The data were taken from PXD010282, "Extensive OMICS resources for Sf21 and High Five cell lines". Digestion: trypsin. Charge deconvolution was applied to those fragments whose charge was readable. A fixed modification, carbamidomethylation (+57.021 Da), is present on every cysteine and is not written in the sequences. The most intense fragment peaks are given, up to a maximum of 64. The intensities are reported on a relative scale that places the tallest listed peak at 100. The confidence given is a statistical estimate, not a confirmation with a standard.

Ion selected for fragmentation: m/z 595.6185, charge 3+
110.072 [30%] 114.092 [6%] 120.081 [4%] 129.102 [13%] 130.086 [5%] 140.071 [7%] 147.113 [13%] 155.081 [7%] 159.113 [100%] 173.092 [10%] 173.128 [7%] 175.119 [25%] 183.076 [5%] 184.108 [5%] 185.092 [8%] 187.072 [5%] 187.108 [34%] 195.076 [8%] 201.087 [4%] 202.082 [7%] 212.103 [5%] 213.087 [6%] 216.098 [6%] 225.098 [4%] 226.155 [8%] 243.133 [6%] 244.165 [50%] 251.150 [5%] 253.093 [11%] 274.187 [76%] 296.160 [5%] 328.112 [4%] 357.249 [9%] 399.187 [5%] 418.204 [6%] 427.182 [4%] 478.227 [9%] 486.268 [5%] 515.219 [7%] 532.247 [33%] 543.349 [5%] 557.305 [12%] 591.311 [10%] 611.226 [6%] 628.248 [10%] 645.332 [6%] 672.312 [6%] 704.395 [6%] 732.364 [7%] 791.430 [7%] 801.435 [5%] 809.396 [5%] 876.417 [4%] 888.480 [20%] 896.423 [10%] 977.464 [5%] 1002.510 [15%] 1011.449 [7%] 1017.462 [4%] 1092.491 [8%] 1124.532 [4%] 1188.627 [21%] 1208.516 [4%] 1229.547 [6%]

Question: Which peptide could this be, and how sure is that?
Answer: EALELHDTGSSINNER (confidence 99%)

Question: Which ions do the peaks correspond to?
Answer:
ion	m/z
immonium H	110.07
a2	173.09
y1	175.12
b2-H2O	183.08
b2	201.09
b3-H2O	296.16
y3	418.20
y4-NH3	515.22
y4	532.25
y5	645.33
y6	732.36
y8	876.42
y9	977.46
y10	1092.49
y11	1229.55

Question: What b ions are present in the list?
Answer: b2.

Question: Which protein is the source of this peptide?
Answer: SFRICE_003771 (SFRICE_003771, A0A2H1VZ37, Spodoptera frugiperda), residues 1306 to 1321 (other genes whose proteins hold it: 2).

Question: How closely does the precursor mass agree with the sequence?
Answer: The error is 0.0 ppm relative to the theoretical m/z of 595.6185.